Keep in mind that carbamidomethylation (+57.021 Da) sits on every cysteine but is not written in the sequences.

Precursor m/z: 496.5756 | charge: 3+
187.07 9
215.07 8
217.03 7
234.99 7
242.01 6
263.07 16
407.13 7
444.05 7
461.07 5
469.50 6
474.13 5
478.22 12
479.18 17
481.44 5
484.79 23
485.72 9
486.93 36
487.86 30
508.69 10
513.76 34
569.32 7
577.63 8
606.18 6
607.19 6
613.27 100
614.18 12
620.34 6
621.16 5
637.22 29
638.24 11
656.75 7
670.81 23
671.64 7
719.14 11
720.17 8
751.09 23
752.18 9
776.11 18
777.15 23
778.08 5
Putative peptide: FDAQGNVIHEETK 99%
Mods: none; Formula: C64H98N18O23; Theoretical neutral mass: 1486.7052 Da; Share of listed intensity explained: 32%; Bonds covered: 4 of 12; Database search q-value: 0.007; Organism: Ceratopteris richardii; Precursor neutral mass: 1486.705 Da
Identified fragments:
234.99,a2
263.07,b2
513.76,y9^2
577.63,y10^2
613.27,y11^2
670.81,y12^2

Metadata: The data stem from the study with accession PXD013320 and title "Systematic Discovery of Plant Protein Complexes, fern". The sample material stems from Ceratopteris richardii. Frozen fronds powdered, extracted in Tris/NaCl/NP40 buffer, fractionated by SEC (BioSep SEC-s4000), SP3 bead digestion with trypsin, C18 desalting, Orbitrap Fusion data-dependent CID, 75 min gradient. Proteins were subjected to digestion with trypsin. The measurements were made on Orbitrap Fusion. Low-resolution MS/MS; allow 0.5 m/z on fragment masses.